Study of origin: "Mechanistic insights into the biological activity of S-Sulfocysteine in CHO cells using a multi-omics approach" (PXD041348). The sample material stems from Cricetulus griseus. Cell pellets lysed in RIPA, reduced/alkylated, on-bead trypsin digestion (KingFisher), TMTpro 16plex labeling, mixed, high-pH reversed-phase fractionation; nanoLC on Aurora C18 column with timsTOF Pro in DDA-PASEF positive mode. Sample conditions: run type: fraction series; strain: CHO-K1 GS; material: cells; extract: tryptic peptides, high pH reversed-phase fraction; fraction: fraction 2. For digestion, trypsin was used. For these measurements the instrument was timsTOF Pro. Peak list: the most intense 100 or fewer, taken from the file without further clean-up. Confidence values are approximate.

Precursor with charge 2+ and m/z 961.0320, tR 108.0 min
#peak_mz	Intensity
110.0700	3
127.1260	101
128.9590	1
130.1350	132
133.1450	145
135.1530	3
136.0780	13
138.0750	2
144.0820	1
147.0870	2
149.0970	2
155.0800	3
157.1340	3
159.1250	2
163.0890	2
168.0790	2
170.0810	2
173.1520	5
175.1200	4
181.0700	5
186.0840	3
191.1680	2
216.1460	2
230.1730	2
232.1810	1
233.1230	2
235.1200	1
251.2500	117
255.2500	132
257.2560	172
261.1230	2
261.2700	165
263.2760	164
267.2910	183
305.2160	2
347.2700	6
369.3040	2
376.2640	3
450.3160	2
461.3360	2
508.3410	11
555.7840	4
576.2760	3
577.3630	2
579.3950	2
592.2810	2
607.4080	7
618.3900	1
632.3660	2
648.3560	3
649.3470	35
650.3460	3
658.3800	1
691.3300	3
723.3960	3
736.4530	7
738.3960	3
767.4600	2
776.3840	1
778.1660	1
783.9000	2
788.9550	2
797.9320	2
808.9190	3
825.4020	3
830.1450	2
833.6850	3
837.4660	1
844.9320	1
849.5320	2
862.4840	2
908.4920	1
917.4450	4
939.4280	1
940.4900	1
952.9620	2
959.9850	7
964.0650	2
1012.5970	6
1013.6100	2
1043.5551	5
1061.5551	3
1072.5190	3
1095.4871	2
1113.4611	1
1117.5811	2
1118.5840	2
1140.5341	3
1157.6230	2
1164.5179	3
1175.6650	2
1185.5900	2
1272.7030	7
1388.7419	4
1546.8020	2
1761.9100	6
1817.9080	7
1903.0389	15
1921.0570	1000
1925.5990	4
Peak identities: y2 +GK[TMTpro] 508.3410 | y3 +V 607.4080 | y4 +E 736.4530 | y5 +L 849.5320 | y6 +Y 1012.5970 | y7 +Y 1175.6650 | y8 +P 1272.7030 | b4 649.3470 | b7 +PYY 1072.5190 | b8 +L 1185.5900 | a8 1157.6230 | parent 1921.0570 | Y immonium 136.0780 | tag ion 305.2160 | tag reporter 127.1260 | tag reporter 130.1350 | tag reporter 133.1450 | tag reporter 135.1530 | b4 isotope 650.3460
Suggested sequence: [TMTpro]-ATGDPYYLEVGK[TMTpro]
Assignment confidence: 0.60
Lower-ranked matches: n/a
Measured neutral mass: 1920.049 Da